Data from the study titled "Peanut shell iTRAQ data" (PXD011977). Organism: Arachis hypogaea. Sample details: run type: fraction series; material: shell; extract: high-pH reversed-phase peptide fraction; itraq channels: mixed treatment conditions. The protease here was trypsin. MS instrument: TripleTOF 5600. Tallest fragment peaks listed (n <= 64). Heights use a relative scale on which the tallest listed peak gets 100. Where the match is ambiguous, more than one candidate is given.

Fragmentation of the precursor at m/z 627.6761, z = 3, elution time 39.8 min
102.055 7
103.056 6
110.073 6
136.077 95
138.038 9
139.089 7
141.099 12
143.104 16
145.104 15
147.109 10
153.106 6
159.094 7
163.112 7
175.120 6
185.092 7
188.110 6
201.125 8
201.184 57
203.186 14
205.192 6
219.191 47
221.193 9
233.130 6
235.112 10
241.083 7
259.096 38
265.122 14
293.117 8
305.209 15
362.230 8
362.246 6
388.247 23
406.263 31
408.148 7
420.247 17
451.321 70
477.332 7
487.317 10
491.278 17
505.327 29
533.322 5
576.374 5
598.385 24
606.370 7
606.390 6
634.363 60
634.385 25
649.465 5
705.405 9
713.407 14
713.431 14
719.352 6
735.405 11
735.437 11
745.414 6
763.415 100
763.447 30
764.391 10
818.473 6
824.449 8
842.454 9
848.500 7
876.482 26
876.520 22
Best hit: [+304.2054]-TVEEIYEDFK[+304.2054]
Assignment confidence: 0.99
Theoretical neutral mass: 1880.0029 Da | Error: +1.9 ppm | Share of listed intensity explained: 46% | Cleavages seen: 9 of 9 | Observed mass: 1880.006 Da | Order taken from the database: none
Fragment assignments: 102.055 immonium E | 136.077 immonium Y | 406.263 b1 | 451.321 y1 | 477.332 a2 | 487.317 b2-H2O | 505.327 b2 | 598.385 y2 | 606.370 a3 | 634.363 b3 | 713.407 y3 | 745.414 b4-H2O | 763.415 b4 | 824.449 y4-H2O | 842.454 y4 | 848.500 a5 | 876.482 b5